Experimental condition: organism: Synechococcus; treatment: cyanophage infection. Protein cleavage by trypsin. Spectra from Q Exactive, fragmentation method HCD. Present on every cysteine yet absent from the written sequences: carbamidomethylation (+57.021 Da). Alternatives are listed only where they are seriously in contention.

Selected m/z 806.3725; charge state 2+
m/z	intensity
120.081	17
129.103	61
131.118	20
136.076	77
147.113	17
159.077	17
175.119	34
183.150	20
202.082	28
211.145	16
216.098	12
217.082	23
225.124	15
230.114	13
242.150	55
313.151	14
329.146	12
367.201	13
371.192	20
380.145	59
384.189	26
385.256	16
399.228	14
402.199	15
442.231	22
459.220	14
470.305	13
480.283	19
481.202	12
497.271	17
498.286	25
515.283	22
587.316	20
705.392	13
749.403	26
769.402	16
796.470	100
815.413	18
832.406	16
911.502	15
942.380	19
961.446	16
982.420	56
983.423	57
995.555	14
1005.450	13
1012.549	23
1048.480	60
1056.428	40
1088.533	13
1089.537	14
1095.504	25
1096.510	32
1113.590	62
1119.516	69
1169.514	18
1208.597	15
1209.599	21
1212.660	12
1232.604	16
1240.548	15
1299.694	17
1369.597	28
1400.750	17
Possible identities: {"TDYLASEDDNELVK": "99%"}
Elemental formula: C68H106N16O29
Mass error: -0.4 ppm
Cleavages seen: 7 of 13
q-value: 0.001
Measured neutral mass: 1610.730 Da
Residues the ladder does not order: T1-D2, D8-V13
Peak annotations:
  129.103 y1-18
  136.076 immonium Y
  147.113 y1
  217.082 b2
  380.145 b3
  832.406 y7
  961.446 y8
  1048.480 y9
  1119.516 y10
  1232.604 y11
Another precursor seems to contribute: LPTSVTTDPSVQPLR (2+), giving y1 175.119, b2 211.145, y3 385.256, y7 796.470, b8 815.413, y8 911.502, y9 1012.549, y10 1113.590, y11 1212.660, y12 1299.694